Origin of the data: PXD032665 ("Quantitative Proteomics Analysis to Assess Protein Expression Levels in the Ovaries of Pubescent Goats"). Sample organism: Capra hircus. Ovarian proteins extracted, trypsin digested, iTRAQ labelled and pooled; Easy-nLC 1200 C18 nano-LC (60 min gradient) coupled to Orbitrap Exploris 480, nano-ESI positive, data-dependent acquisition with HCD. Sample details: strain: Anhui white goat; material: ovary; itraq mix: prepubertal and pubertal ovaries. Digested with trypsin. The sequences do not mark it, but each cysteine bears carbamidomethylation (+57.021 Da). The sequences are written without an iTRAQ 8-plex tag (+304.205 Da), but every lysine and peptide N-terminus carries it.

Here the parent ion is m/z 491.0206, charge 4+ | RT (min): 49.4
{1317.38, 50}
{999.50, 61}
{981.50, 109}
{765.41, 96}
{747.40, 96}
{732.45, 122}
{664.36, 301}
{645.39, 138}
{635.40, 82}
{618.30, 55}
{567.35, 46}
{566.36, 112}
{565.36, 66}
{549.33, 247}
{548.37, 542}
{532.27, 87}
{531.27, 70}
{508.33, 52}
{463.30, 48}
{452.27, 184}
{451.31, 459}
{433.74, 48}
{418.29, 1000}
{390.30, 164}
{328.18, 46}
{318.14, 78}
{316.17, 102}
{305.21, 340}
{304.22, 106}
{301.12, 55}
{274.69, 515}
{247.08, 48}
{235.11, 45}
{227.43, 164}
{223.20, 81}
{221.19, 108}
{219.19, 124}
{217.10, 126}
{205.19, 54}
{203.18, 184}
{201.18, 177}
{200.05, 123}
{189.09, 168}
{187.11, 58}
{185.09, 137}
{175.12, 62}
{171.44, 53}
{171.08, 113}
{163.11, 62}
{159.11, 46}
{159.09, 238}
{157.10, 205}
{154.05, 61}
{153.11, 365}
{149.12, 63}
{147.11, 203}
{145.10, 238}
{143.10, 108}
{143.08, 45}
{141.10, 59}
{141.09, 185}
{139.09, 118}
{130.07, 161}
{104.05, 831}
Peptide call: IMN[Deamidated]TFSVMPSPK (confident)
Modifications: deamidation on N3; Elemental formula: C74[13C]14H145N19[15N]2O24S2; Calculated mass: 1960.0623 Da; Explained intensity: 54%; Neutral mass: 1960.053 Da; Order not shown by the fragments: F5-S6, V7-M8
Fragment assignments:
104.05  Imm-M
157.10  internal PS-CO
159.11  internal SV-CO
185.09  internal PS
187.11  internal SV
235.11  internal FS
274.69  y2++
305.21  tag ion
318.14  internal SVM
390.30  a1+
418.29  b1+
451.31  y1+
548.37  y2+
549.33  b2+
635.40  y3+
664.36  b3+
732.45  y4+
747.40  b4-H2O+
765.41  b4+
981.50  b6-H2O+
999.50  b6+